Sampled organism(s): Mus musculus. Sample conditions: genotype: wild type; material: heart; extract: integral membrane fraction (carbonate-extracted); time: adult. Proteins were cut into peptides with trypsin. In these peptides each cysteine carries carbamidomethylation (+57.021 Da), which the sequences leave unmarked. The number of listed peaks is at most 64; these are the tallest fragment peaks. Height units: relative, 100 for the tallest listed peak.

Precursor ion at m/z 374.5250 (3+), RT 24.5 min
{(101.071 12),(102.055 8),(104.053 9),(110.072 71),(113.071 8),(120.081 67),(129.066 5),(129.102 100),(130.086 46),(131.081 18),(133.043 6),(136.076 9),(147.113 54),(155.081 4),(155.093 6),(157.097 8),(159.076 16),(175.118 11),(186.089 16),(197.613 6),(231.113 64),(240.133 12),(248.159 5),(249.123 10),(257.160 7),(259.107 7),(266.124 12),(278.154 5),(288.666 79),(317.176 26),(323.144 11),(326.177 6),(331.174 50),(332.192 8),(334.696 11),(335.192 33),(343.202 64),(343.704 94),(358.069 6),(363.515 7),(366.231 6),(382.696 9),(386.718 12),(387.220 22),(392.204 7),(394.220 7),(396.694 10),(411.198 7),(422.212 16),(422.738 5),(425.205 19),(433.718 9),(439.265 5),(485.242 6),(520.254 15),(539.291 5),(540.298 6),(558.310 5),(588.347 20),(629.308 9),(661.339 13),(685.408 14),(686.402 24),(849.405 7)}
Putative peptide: KDVGNCISTK
Estimated confidence: fairly confident, 90%
Mods: only the fixed ones
Calculated monoisotopic mass: 1120.5547 Da
Explained intensity: 28%
Cleavages seen: 4 of 9
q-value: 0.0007
Protein: Protein 4.2 (Epb42, P49222)
What each peak is:
147.113: y1
248.159: y2
335.192: y3
343.202: b3
129.102: y1-H2O
130.086: y1-NH3
317.176: y3-H2O
326.177: b3-NH3
249.123: b5-NH3^2
133.043: Imm-C(cam)